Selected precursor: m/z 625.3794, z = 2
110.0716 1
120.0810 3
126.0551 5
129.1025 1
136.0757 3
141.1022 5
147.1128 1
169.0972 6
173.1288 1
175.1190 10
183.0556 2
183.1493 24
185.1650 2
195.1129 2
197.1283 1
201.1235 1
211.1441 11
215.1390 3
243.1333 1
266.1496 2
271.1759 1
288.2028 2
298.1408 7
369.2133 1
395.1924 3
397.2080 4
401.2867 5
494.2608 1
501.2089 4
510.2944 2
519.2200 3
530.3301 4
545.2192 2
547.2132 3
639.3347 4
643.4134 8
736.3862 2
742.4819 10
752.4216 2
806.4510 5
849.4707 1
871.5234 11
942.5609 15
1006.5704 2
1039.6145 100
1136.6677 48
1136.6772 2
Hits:
  LPPAEVLEIIR (99%)
Modifications: none; Molecular formula: C58H100N14O16; Theoretical neutral mass: 1248.7442 Da; Share of listed intensity explained: 86%; Protein's organism: Spodoptera frugiperda
Identified fragments: internal PA-CO (141.1022) | internal PA (169.0972) | y1 (175.1190) | a2 (183.1493) | internal PP (195.1129) | b2 (211.1441) | internal LE-CO (215.1390) | internal LE (243.1333) | internal PPA (266.1496) | y2-NH3 (271.1759) | y2 (288.2028) | internal PAE (298.1408) | internal PPAE (395.1924) | internal PAEV (397.2080) | y3 (401.2867) | internal PPAEV (494.2608) | internal PAEVL (510.2944) | y4 (530.3301) | internal PAEVLE (639.3347) | y5 (643.4134) | y6 (742.4819) | b8 (849.4707) | y7 (871.5234) | y8 (942.5609) | y9 (1039.6145) | y10 (1136.6677)

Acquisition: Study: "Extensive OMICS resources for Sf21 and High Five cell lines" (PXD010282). The study's record names Spodoptera frugiperda and Trichoplusia ni. Sample conditions: strain: Sf21; material: cells; extract: tryptic peptides, high pH reversed-phase prefractionated; method: MaxQuant Andromeda peak list, HCD FTMS. Digestion was done with trypsin. Note that fragments of known charge are reported as if singly charged.